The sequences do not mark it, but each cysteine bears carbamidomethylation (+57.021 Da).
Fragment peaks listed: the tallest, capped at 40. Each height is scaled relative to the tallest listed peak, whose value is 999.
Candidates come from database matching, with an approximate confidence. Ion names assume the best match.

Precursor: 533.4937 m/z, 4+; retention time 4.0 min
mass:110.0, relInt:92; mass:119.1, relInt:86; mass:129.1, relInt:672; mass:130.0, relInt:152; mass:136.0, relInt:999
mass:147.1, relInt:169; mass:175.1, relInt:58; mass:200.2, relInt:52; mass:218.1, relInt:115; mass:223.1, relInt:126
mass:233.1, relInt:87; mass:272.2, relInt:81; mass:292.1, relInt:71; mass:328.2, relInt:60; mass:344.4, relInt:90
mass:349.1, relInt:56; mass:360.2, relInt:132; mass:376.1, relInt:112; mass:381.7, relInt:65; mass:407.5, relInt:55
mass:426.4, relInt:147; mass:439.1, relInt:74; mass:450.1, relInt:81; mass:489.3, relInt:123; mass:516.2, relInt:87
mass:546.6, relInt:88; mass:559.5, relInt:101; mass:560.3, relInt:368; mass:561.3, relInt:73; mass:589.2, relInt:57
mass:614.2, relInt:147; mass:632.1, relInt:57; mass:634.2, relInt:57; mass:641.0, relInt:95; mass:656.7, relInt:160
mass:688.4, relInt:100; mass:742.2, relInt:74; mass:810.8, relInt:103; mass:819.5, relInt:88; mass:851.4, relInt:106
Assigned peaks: 147.1 -> y1, 218.1 -> y2, 360.2 -> y4, 489.3 -> y5, 560.3 -> y6, 688.4 -> y7, 851.4 -> y8, 426.4 -> y8++, 819.5 -> y14++, 546.6 -> y14+++, 641.0 -> b10++, 129.1 -> y1-H2O, 200.2 -> y2-H2O, 272.2 -> y3-NH3, 233.1 -> b2-H2O, 349.1 -> b3-NH3, 223.1 -> a2, 614.2 -> b5-NH3 or y11++, 110.0 -> H immonium, 136.0 -> Y immonium, 561.3 -> y6 iso1
Proposed sequence: YSDKHNCPYDYKAEAAAK
Confidence in the match: 0.99
Mods: only the fixed ones
Monoisotopic mass: 2129.9477 Da
Intensity explained: 71%

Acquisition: Spectral libraries for DIA and PRM assays of viral proteins were also generated. Cleaved with trypsin. Acquisition was done on Orbitrap Fusion Lumos. Low-resolution MS/MS; allow 0.5 m/z on fragment masses.